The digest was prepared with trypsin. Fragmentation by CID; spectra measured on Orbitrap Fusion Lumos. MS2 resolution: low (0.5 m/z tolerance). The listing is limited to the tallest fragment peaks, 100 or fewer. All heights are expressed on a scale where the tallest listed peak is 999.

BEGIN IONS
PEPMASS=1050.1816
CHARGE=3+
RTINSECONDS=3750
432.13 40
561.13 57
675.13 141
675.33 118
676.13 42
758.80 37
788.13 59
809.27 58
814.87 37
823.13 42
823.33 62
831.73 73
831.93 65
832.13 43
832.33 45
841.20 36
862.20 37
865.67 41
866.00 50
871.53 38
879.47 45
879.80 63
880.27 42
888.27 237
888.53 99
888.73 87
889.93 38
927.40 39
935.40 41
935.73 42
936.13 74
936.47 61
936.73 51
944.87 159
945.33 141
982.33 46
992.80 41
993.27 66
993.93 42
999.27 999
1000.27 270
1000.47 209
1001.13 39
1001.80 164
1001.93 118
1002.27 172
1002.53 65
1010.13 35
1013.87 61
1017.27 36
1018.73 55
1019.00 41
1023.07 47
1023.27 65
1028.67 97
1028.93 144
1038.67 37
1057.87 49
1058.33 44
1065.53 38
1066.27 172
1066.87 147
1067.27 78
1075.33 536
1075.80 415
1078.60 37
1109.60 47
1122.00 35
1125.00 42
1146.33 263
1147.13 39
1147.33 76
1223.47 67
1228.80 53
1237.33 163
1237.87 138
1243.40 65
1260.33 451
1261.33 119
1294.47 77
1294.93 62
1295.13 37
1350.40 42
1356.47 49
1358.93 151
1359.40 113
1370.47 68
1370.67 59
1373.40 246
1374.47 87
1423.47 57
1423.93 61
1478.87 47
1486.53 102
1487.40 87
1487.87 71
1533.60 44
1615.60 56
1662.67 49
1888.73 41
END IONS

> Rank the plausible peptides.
{"FNK[TMTpro]DQQSAFYEILNM[Oxidation]PNLNEEQR": "almost certain, 99%"}

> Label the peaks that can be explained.
y3 at 432.13, y4 at 561.13, y5 at 675.13, y6 at 788.13, y8 at 999.27, y9 at 1146.33, y10 at 1260.33, y11 at 1373.40, y12 at 1486.53, y13 at 1615.60, b4 at 809.27, b6 at 1065.53, b8 at 1223.47, b9 at 1370.47, b10 at 1533.60, b11 at 1662.67, b11²⁺ at 831.73, b12²⁺ at 888.27, b13 at 1888.73, b13²⁺ at 944.87, b14²⁺ at 1002.27, b15²⁺ at 1075.33, b18²⁺ at 1237.33, b19²⁺ at 1294.47, b20²⁺ at 1358.93, b21²⁺ at 1423.47, y8-NH3 at 982.33, y10-NH3 at 1243.40, y11-NH3 at 1356.47, b15-H2O²⁺ at 1066.27, y8 isotope at 1000.27, y9 isotope at 1147.13, y10 isotope at 1261.33, y11 isotope at 1374.47, y12 isotope at 1487.40

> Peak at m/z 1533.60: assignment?
You are looking at b10 at m/z 1533.60, which corresponds to the first 10 residues (FNKDQQSAFY), charge 1+.

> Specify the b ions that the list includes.
b4, b6, b8, b9, b10, b11, b12, b13, b14, b15, b18, b19, b20 and b21.

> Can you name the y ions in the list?
y3, y4, y5, y6, y8, y9, y10, y11, y12 and y13.

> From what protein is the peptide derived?
Immunoglobulin G-binding protein A (spa, P38507, Staphylococcus aureus), residues 100 to 122.